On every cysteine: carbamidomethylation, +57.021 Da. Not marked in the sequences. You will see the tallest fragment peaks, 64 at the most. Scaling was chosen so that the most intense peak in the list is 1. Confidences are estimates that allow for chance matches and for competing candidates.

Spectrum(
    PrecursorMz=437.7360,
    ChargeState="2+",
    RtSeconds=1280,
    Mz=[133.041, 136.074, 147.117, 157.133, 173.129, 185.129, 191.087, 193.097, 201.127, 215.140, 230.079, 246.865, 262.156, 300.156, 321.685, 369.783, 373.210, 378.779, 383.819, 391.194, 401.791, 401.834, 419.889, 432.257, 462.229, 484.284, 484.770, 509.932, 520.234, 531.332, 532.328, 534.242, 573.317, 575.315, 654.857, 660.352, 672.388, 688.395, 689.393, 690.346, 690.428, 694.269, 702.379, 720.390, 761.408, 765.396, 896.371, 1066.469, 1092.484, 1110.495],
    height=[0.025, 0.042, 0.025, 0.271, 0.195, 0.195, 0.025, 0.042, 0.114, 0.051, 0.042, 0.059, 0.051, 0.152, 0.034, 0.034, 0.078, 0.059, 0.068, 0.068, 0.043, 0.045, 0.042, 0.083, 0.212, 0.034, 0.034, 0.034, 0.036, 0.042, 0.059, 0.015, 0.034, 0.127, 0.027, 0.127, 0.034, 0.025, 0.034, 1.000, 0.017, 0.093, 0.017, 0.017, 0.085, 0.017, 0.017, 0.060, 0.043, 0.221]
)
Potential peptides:
1. AIDLAESR (prob. 99%)
Elemental formula: C36H63N11O14
Calculated mass: 873.4556 Da
Precursor error: +2.1 ppm
Matched intensity: 49%
Residues whose order the peaks leave open: A1-I2, S7-R8
Interpreted peaks: 690.35 is y6+, 157.13 is a2+, 462.23 is y4+, 185.13 is b2+, 300.16 is b3+, 575.32 is y5+, 391.19 is y3+, 262.16 is y2+, 484.28 is b5+

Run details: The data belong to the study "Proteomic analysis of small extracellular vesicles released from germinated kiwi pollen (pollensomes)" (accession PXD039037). The analysed material came from Actinidia chinensis. Recorded for this sample: material: extracellular vesicles from pollen; treatment: germinated pollen; medium: germination medium (10% sucrose, boric acid, calcium nitrate). Protease used: trypsin. Tandem mass spectra were obtained on TripleTOF 6600.